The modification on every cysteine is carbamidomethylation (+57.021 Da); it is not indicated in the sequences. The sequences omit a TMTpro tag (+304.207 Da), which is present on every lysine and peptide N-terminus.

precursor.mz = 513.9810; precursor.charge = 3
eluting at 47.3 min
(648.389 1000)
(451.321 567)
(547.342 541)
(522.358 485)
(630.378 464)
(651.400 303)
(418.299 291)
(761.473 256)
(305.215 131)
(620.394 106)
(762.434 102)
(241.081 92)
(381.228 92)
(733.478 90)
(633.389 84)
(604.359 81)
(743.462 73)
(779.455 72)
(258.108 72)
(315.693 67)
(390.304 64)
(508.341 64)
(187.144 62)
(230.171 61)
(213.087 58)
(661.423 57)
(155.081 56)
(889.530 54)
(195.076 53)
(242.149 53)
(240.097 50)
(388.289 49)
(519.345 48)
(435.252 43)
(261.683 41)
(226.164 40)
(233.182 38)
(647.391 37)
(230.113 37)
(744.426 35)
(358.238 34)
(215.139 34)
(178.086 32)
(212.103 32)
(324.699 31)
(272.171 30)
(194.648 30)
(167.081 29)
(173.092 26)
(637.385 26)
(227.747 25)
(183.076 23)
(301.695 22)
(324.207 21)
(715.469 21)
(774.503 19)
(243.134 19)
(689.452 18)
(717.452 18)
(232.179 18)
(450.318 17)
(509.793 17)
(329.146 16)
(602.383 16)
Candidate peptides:
1. LETLQEAK, 99%
Mods: only the fixed ones
Formula: C56[13C]14H120N12[15N]4O21
Calculated mass: 1538.9165 Da
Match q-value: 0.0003
Protein: Protein Shroom3 (SHROOM3, Q8TF72)
Residues: 1794-1801
Protein's organism: Homo sapiens
Precursor neutral mass: 1538.921 Da
Peak identities: 187.144 (TL-CO internal); 215.139 (TL internal); 226.164 (y1^2); 230.113 (QE-CO internal); 240.097 (QE-H2O internal); 242.149 (LQ internal); 258.108 (QE internal); 261.683 (y2^2); 305.215 (intact tag); 329.146 (QEA internal); 381.228 (y4-H2O^2); 390.304 (a1); 418.299 (b1); 451.321 (y1); 519.345 (a2); 522.358 (y2); 547.342 (b2); 620.394 (a3); 630.378 (b3-H2O); 633.389 (y3-H2O); 648.389 (b3); 651.400 (y3); 733.478 (a4); 743.462 (b4-H2O); 761.473 (b4); 762.434 (y4-NH3); 779.455 (y4); 889.530 (b5)

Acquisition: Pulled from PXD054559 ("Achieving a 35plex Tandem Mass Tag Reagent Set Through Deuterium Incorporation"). Sample origin: Homo sapiens. Cell lysis in 8 M urea/EPPS, reduction (TCEP), alkylation (iodoacetamide), chloroform-methanol precipitation, Lys-C/trypsin digestion, TMTpro/TMTproD labelling with bridge channel, pooling, Sep-Pak desalting; Orbitrap Exploris 480 / Eclipse LC-MS/MS. Sample conditions: material: cells. Peptides were produced with trypsin as the protease. The fragments were produced by HCD.